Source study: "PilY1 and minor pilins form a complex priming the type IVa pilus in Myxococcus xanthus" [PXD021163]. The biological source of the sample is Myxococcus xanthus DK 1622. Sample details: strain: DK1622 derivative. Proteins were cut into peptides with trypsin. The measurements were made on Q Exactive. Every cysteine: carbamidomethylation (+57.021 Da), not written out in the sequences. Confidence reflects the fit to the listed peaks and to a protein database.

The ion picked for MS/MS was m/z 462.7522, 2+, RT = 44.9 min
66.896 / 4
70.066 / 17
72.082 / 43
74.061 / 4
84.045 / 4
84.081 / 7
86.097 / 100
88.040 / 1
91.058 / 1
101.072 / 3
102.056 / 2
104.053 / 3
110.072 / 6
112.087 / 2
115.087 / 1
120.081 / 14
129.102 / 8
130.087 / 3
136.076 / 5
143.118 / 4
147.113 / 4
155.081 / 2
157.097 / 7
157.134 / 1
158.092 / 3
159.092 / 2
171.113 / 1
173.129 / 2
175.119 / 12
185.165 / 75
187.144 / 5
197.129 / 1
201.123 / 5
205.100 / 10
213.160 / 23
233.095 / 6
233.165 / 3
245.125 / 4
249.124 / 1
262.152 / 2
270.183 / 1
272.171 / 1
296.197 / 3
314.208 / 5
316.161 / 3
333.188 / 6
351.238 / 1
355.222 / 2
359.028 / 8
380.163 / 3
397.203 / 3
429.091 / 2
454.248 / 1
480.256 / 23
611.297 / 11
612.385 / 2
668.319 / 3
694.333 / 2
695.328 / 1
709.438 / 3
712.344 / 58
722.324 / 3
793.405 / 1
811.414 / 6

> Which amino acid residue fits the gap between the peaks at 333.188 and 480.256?
With a residue mass of 147.068, phenylalanine (F) matches the gap of 147.068.

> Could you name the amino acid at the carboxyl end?
Arginine, symbol R.

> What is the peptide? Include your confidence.
LVTMFASR
Confidence in the match: high

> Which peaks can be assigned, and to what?
72.082 [imm(V)], 74.061 [imm(T)], 86.097 [imm(L/I)], 104.053 [imm(M)], 112.087 [imm(R-NH3)], 120.081 [imm(F)], 158.092 [y1-NH3], 173.129 [int(VT-CO)], 175.119 [y1], 185.165 [a2], 201.123 [int(VT)], 205.100 [int(TM-CO)], 213.160 [b2], 233.095 [int(TM)], 245.125 [y2-NH3], 262.152 [y2], 296.197 [b3-H2O], 314.208 [b3], 316.161 [y3-NH3], 333.188 [y3], 380.163 [int(TMF)], 397.203 [y7-H2O++], 480.256 [y4], 611.297 [y5], 694.333 [y6-H2O], 712.344 [y6], 793.405 [y7-H2O], 811.414 [y7]

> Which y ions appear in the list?
y1, y2, y3, y4, y5, y6 and y7.

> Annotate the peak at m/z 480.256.
The signal at m/z 480.256 corresponds to y4, namely the last 4 residues (FASR), charge 1+.